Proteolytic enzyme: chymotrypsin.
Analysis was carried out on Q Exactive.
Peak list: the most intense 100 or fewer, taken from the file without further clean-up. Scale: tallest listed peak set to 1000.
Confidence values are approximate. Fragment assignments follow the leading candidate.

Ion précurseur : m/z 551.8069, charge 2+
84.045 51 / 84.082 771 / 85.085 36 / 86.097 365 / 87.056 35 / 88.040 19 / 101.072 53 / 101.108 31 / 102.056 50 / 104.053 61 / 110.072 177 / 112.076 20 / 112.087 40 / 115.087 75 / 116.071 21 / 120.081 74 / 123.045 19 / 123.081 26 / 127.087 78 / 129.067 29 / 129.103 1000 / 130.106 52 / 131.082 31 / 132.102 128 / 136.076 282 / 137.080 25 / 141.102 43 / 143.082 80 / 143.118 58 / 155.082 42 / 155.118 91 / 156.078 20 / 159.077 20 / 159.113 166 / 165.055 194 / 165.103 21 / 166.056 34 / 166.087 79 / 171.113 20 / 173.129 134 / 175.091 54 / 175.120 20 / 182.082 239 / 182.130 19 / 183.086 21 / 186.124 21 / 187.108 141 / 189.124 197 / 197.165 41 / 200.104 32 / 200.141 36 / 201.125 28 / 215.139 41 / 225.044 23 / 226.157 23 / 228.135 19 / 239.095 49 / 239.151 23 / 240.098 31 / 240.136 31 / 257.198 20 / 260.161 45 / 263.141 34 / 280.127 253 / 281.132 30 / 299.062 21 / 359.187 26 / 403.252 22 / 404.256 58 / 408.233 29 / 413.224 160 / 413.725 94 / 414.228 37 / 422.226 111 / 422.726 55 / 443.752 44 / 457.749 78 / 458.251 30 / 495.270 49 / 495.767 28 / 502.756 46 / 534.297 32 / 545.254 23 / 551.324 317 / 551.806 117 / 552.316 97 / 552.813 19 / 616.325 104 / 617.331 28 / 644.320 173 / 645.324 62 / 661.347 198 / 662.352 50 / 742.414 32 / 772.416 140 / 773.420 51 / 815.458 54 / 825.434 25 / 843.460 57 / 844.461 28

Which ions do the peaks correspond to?
132.102 y(1) | 189.124 y(2) | 260.161 y(3) | 359.187 b(3) | 545.254 b(5) | 644.320 b(6) | 772.416 b(7) | 843.460 b(8) | 422.226 b(8)^2 | 457.749 b(9)^2 | 171.113 y(2)-H2O | 413.224 b(8)-H2O^2 | 175.091 a(2) | 616.325 a(6) | 815.458 a(8) | 551.806 p^2 | 200.104 AAG internal | 84.045 imm. E-H2O | 84.082 imm. K-NH3 | 86.097 imm. L/I | 101.108 imm. K | 102.056 imm. E | 104.053 imm. M | 112.087 imm. R-NH3 | 85.085 imm. K-NH3 M+1 | 413.725 b(8)-H2O^2 M+1 | 414.228 b(8)-H2O^2 M+2 | 422.726 b(8)^2 M+1 | 458.251 b(9)^2 M+1 | 617.331 a(6) M+1 | 645.324 b(6) M+1 | 773.420 b(7) M+1 | 844.461 b(8) M+1

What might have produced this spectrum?
AMREGVKAAGL, very high

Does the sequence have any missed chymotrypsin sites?
Missed sites: 0.

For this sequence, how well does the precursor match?
The theoretical value, m/z 551.8055, yields a relative error of +2.5 ppm.

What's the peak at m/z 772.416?
m/z 772.416, ion b(7), the first 7 residues (AMREGVK), charge 1+.

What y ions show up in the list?
y1, y2 and y3.